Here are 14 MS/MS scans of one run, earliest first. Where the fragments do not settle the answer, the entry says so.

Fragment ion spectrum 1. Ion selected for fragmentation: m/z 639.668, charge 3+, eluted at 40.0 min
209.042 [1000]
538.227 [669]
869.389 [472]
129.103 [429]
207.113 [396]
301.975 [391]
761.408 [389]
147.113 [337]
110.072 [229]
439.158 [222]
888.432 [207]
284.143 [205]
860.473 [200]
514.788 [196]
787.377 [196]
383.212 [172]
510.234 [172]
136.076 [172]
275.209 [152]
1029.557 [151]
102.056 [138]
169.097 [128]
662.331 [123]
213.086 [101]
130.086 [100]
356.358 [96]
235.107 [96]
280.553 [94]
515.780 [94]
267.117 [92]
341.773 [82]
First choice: KAEEVTETPAVVEEEKK selected as M+1 (very likely, 90%)
Cleavages seen: 7 of 16
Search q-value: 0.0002
Marked peaks:
mz,ion
129.103,y1-H2O
761.408,y6
147.113,y1
888.432,b8
860.473,y7
514.788,y9 2+
787.377,b7
275.209,y2
102.056,imm. E
662.331,y5
130.086,y1-NH3

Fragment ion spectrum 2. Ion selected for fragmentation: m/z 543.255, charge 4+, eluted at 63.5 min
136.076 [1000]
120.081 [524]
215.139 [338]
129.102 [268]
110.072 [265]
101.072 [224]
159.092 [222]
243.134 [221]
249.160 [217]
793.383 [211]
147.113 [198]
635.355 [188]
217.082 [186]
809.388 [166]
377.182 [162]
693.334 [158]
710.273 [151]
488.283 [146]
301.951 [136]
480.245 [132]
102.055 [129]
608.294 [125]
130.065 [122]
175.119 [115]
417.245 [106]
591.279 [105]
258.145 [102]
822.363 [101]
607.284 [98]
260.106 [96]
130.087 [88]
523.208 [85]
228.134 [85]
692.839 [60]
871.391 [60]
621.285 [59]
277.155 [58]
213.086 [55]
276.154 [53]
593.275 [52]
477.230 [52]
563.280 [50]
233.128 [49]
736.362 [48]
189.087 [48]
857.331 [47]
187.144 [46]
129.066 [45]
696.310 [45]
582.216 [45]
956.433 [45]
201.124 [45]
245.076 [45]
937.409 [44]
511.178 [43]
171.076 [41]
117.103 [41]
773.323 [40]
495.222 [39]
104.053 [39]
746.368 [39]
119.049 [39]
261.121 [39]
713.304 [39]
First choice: HNDKFVPDPYYGGAQGFEK selected as M+1 (near certain, 98%)
Cleavages seen: 9 of 18
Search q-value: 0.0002
Marked peaks:
mz,ion
136.076,imm. Y
120.081,imm. F
129.102,y1-H2O
110.072,imm. H
101.072,imm. Q
793.383,y8
147.113,y1
480.245,y4
102.055,imm. E
608.294,y5
591.279,y5-NH3
258.145,y2-H2O
607.284,b10 2+
130.087,y1-NH3
276.154,y2
477.230,b8 2+
736.362,y7
956.433,y9
495.222,b4

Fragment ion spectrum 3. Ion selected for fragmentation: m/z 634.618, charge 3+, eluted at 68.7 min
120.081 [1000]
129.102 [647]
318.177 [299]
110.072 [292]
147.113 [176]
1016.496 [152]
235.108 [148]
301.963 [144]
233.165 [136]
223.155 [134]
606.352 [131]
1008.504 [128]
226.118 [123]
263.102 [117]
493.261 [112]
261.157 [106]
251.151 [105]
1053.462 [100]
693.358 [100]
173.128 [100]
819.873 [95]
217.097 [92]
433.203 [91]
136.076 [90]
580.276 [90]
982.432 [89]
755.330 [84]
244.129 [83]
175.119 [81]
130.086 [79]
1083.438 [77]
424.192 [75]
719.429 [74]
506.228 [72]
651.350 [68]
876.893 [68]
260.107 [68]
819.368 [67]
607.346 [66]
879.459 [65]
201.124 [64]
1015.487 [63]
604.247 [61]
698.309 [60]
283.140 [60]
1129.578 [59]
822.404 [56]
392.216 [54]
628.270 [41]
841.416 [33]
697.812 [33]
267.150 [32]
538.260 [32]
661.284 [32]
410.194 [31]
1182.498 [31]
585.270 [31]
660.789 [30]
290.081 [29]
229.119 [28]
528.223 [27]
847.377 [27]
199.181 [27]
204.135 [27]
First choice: FDKDGFHAC[+57.0215]ELFDGNK selected as M+2 (near certain, 99%)
Cleavages seen: 13 of 15
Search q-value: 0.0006
Marked peaks:
mz,ion
120.081,imm. F
129.102,y1-H2O
318.177,y3
110.072,imm. H
147.113,y1
235.108,a2
263.102,b2
261.157,y2
1053.462,y9
693.358,y6
819.873,y14 2+ isotope
433.203,y4
580.276,y5
982.432,y8
755.330,y13 2+
244.129,y2-NH3
130.086,y1-NH3
424.192,b7 2+
506.228,b4
876.893,y15 2+
819.368,y14 2+
604.247,b10 2+
698.309,y12 2+ isotope
822.404,y7
628.270,precursor-NH3 3+
697.812,y12 2+
661.284,b11 2+ isotope
660.789,b11 2+
290.081,int C[+57.0215]E
847.377,b7

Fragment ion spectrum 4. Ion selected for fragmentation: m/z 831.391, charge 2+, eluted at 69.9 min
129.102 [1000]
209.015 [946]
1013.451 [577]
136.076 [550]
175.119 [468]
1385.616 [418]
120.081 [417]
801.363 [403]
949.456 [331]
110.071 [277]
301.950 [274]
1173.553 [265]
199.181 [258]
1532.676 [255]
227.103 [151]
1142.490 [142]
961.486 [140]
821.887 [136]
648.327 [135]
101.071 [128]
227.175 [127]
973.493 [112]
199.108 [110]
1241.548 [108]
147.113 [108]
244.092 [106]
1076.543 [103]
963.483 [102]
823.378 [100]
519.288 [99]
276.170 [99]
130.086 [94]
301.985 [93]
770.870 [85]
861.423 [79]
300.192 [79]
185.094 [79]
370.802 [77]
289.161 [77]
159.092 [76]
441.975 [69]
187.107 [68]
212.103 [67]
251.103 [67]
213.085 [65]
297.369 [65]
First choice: KFGSVEPDNYWYR selected as M+1 (near certain, 99%)
Cleavages seen: 7 of 12
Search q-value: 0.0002
Marked peaks:
mz,ion
1013.451,y7
136.076,imm. Y
175.119,y1
1385.616,y11
120.081,imm. F
801.363,y5
1532.676,y12
227.103,int EP
1142.490,y8
821.887,precursor-H2O 2+
648.327,b6
199.108,int EP-CO
1241.548,y9
519.288,b5
276.170,b2
159.092,imm. W
187.107,int SV
213.085,int PD

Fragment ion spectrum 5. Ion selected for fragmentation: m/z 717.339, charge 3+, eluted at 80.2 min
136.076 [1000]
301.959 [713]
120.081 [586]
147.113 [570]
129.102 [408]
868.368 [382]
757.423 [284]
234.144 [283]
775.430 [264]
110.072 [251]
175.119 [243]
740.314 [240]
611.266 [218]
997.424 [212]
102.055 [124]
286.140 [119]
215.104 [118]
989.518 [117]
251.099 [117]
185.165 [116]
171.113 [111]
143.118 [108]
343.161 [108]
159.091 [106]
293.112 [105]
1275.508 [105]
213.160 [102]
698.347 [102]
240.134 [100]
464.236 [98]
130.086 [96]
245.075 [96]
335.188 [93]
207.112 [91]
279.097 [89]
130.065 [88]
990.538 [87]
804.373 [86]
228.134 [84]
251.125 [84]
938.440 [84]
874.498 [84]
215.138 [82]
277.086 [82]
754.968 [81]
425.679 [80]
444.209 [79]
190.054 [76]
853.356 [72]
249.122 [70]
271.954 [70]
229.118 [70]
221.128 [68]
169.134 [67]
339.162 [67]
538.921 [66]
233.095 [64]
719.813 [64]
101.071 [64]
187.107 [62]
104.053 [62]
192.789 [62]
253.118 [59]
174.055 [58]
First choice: EKLSFVAVDYEQEM[+15.9949]ETSK selected as M+1 (near certain, 99%)
Cleavages seen: 11 of 17
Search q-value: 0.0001
Marked peaks:
mz,ion
136.076,imm. Y
120.081,imm. F
147.113,y1
129.102,y1-H2O
868.368,y7
757.423,b7-H2O
234.144,y2
775.430,b7
740.314,y6
611.266,y5
997.424,y8
102.055,a1
286.140,int AVD
215.104,int VD
989.518,b9
251.099,int DY-CO
171.113,int VA
143.118,int VA-CO
159.091,y3-H2O 2+
293.112,int YE
1275.508,y10
240.134,b2-H2O
464.236,y4
130.086,y1-NH3
335.188,y3
279.097,int DY
804.373,y7-CH4SO
874.498,b8
277.086,int EM[+15.9949]
425.679,y7-H2O 2+
101.071,imm. Q
187.107,int VD-CO
104.053,imm. M

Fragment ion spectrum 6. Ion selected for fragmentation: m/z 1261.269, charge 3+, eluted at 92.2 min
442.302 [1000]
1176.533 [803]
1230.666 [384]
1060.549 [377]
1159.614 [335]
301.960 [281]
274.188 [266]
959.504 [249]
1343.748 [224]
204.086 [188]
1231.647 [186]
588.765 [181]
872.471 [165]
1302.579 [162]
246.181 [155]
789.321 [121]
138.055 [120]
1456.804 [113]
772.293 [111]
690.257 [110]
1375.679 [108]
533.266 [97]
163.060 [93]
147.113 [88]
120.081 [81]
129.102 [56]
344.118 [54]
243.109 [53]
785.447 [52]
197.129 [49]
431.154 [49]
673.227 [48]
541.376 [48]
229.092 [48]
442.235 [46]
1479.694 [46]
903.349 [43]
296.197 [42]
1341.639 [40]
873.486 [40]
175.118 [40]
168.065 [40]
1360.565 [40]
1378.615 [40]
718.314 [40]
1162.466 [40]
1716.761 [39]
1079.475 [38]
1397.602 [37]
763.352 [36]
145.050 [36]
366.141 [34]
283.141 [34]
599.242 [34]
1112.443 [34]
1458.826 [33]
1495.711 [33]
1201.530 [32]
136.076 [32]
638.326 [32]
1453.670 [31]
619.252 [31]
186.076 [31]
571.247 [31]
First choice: NNDSC[+57.0215]VVSGDETVEKNEEGC[+57.0215]VILAVTSSDEVPVVK selected as M+3 (very likely, 95%)
Cleavages seen: 18 of 34
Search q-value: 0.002
Marked peaks:
mz,ion
442.302,y4
1230.666,y12
1060.549,y10
1159.614,y11
959.504,y9
1343.748,y13
872.471,y8
246.181,y2
789.321,b7
1456.804,y14
772.293,b7-NH3
690.257,b6
147.113,y1
129.102,y1-H2O
344.118,b3
785.447,y7
197.129,int VP
431.154,b4
673.227,b6-NH3
541.376,y5
229.092,b2
296.197,int VPV
1112.443,b20 2+
1495.711,y28 2+

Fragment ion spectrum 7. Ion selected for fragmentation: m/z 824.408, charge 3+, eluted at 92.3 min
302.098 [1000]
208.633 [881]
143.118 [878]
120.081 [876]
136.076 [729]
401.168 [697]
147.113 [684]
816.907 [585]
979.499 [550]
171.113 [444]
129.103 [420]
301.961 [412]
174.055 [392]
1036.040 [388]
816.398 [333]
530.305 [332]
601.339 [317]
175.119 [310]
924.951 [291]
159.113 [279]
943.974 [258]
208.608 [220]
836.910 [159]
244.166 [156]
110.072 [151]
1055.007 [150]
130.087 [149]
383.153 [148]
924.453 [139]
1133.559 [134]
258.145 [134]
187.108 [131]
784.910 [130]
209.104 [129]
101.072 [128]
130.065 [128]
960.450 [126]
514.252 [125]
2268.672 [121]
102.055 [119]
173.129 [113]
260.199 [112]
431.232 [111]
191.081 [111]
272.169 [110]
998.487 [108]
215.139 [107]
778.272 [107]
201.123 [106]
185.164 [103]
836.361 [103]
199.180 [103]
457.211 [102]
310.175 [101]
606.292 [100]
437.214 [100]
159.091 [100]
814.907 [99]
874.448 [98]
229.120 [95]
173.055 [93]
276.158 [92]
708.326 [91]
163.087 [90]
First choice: N[+0.9840]GEVIATIAEGDKEDVDLAVNAAR (very likely, 90%)
Cleavages seen: 10 of 23
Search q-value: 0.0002
Marked peaks:
mz,ion
302.098,b3
401.168,b4
979.499,y19 2+
1036.040,y20 2+
530.305,y5
601.339,y6
175.119,y1
943.974,y18 2+
836.910,y16 2+
383.153,b4-H2O
514.252,b5
102.055,imm. E
431.232,y4
173.055,b2

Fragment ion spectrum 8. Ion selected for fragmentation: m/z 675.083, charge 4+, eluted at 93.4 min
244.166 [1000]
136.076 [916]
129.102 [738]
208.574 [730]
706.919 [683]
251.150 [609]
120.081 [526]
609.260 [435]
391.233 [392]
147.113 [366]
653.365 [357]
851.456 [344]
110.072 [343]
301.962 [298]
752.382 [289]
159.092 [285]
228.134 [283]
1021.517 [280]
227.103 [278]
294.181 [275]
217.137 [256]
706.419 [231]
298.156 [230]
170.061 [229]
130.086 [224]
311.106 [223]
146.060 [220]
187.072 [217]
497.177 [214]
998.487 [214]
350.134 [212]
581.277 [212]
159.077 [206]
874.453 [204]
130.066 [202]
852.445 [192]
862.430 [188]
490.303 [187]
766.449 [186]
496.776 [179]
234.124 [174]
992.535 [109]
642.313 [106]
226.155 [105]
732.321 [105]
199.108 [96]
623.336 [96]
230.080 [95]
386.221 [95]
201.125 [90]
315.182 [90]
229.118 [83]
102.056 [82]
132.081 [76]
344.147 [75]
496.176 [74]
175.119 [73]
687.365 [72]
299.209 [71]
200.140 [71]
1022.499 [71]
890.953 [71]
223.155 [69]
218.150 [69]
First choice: WKAPM[+15.9949]IDNPEFKDDPELYVFPK selected as M+2 (likely, 75%); or WKAPM[+15.9949]IDN[+0.9840]PEFKDDPELYVFPK selected as M+1 (long shot, 15%)
Marked peaks for the leading candidate:
mz,ion
244.166,y2
136.076,imm. Y
129.102,y1-H2O
120.081,imm. F
391.233,y3
147.113,y1
653.365,y5
159.092,imm. W
298.156,b2-NH3
130.086,y1-NH3
862.430,y14 2+
490.303,y4
766.449,y6
496.776,y8 2+
226.155,y2-H2O
732.321,int PEFKDD
386.221,b3
315.182,b2
102.056,imm. E

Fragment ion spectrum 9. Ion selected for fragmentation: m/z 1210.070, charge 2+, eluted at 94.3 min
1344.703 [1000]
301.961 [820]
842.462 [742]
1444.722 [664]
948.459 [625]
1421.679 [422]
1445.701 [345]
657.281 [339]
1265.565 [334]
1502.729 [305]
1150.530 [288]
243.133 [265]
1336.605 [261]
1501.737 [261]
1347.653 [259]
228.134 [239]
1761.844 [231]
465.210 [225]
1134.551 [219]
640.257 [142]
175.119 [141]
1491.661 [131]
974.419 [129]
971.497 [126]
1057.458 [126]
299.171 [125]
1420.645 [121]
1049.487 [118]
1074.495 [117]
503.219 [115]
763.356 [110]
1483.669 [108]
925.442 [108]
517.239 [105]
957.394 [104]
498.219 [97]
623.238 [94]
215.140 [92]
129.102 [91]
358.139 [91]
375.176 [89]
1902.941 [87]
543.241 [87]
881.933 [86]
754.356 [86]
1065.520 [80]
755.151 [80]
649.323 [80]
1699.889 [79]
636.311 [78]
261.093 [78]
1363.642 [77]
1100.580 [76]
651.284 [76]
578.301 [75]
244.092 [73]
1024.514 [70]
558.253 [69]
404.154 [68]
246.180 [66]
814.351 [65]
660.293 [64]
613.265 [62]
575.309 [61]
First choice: LDANENPYGPPPEVFEALGNM[+15.9949]K selected as M+1 (near certain, 99%)
Cleavages seen: 11 of 21
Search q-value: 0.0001
Marked peaks:
mz,ion
1444.722,y13
657.281,b6
1265.565,b12
1502.729,y14 isotope
1150.530,b11-H2O
1501.737,y14
1347.653,y12
1761.844,y16
465.210,y4
640.257,b6-NH3
974.419,b9
925.442,y8
957.394,b9-NH3
129.102,y1-H2O
543.241,b5
649.323,y6
578.301,y5
1024.514,y9

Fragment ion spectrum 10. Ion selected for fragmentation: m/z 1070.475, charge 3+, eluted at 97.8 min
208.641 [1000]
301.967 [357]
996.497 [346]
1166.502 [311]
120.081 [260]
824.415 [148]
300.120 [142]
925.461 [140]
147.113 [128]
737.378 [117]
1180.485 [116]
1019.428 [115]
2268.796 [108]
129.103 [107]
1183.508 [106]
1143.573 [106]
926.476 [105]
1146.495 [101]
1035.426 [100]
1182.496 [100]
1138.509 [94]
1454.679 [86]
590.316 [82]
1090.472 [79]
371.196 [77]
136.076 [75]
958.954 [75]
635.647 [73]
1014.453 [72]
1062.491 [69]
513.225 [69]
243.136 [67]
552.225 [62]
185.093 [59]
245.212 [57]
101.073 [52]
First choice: RVIC[+57.0215]MDDEFPSDVNSNWM[+15.9949]ATSFTDVQK selected as M+1 (toss-up, 50%); or RVIC[+57.0215]MDDEFPSDVNSNW[+15.9949]MATSFTDVQK selected as M+1 (long shot, 20%); or RVIC[+57.0215]M[+15.9949]DDEFPSDVNSNWMATSFTDVQK selected as M+1 (long shot, 10%)
Marked peaks for the leading candidate:
mz,ion
996.497,y9
1166.502,b9
120.081,imm. F
824.415,y7
300.120,int PSD
925.461,y8
147.113,y1
737.378,y6
1019.428,b8
129.103,y1-H2O
1138.509,a9
590.316,y5

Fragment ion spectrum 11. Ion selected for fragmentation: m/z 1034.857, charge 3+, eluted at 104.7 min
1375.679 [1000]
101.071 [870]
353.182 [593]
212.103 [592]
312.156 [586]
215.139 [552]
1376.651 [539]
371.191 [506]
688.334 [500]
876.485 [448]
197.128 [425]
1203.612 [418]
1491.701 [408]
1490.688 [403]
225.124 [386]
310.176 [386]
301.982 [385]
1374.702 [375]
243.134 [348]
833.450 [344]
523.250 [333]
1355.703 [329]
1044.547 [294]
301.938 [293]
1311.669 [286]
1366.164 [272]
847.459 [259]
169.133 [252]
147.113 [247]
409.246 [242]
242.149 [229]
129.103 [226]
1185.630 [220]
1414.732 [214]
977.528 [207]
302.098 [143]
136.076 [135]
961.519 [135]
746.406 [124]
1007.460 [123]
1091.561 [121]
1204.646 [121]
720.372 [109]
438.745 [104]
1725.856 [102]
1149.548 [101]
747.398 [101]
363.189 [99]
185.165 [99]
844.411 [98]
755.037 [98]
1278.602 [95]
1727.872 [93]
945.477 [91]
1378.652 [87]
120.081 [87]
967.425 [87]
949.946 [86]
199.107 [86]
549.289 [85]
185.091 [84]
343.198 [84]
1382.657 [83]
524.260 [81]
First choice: ELQPSLEGHVLPNPVDPESYM[+15.9949]VMLVYK selected as M+2 (toss-up, 50%); or ELQPSLEGHVLPNPVDPESYMVM[+15.9949]LVYK selected as M+2 (long shot, 35%)
Marked peaks for the leading candidate:
mz,ion
1375.679,y11
101.071,imm. Q
353.182,b3-H2O
312.156,int PVD
215.139,a2
371.191,b3
688.334,y11 2+
1491.701,y12 isotope
1490.688,y12
225.124,b2-H2O
310.176,y2
243.134,b2
523.250,y8-NH3 2+
1311.669,y11-CH4SO
147.113,y1
409.246,y3
129.103,y1-H2O
1185.630,b11-H2O
1414.732,b13
136.076,imm. Y
1725.856,b16
747.398,b14-H2O 2+
1278.602,y10
343.198,a3

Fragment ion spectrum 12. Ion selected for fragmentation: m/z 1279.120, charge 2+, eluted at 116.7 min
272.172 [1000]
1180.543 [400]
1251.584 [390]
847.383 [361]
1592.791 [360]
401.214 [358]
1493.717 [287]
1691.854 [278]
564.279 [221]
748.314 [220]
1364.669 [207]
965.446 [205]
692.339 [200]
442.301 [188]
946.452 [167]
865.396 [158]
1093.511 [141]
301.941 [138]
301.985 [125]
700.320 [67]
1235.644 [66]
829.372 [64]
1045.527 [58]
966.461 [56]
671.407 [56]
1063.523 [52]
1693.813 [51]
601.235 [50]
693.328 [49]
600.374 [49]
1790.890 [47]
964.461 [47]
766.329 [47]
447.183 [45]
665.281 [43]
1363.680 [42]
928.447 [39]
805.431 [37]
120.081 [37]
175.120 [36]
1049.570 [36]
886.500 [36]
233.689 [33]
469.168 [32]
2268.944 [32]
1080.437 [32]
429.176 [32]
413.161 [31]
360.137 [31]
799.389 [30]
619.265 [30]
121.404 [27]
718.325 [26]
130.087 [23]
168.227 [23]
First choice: FSTEEATVVVELASQC[+57.0215]LQYEPR selected as M+1 (near certain, 99%)
Cleavages seen: 16 of 21
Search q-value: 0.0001
Marked peaks:
mz,ion
272.172,y2
1180.543,y9
1251.584,y10
847.383,b8-H2O
1592.791,y13
401.214,y3
1493.717,y12
1691.854,y14
564.279,y4
748.314,b7-H2O
1364.669,y11
965.446,y7
692.339,y5
946.452,b9-H2O
865.396,b8
1093.511,y8
1045.527,b10-H2O
1063.523,b10
1790.890,y15
964.461,b9
766.329,b7
447.183,b4-H2O
665.281,b6
805.431,y6
120.081,imm. F
175.120,y1

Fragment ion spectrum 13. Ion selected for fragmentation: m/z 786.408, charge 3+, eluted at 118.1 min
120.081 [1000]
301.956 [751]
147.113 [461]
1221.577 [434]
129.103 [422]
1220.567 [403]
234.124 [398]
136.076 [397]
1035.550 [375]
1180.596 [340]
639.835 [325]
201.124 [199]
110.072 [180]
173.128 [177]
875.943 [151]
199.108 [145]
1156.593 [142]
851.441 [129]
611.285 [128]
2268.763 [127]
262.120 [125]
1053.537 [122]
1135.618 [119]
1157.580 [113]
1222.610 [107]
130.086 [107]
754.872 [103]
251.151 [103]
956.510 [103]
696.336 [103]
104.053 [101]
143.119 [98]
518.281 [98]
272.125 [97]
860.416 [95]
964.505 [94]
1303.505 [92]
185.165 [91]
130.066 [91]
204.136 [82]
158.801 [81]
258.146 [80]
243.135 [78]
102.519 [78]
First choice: KEAFLDFLAVPTYYSM[+15.9949]AMLK selected as M+3 (toss-up, 60%); or KEAFLDFLAVPTYYSMAM[+15.9949]LK selected as M+3 (long shot, 20%)
Marked peaks for the leading candidate:
mz,ion
120.081,imm. F
147.113,y1
1221.577,y10 isotope
129.103,y1-H2O
1220.567,y10
136.076,imm. Y
1035.550,b9
851.441,b7
130.086,y1-NH3
696.336,y6
104.053,imm. M
518.281,b9 2+
964.505,b8
258.146,b2

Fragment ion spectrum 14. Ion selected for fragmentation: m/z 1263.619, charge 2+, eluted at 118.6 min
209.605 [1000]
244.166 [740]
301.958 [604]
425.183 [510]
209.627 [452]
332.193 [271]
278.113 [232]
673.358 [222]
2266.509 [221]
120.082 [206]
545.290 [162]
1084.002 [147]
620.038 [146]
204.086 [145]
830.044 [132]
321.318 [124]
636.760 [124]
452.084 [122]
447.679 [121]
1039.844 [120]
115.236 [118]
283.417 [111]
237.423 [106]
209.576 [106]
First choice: NYFIETEEQIQC[+57.0215]LAIQSVDPK selected as M+1 (very likely, 90%)
Cleavages seen: 5 of 20
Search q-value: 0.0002
Marked peaks:
mz,ion
244.166,y2
425.183,b3
278.113,b2
673.358,y6
120.082,imm. F
545.290,y5

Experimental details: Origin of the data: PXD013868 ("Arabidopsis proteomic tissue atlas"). The sample was taken from Arabidopsis thaliana. Experimental condition: strain: Columbia-0; genotype: wild type. Enzymatic digestion was performed using trypsin. Spectra were recorded on Q Exactive HF using HCD fragmentation.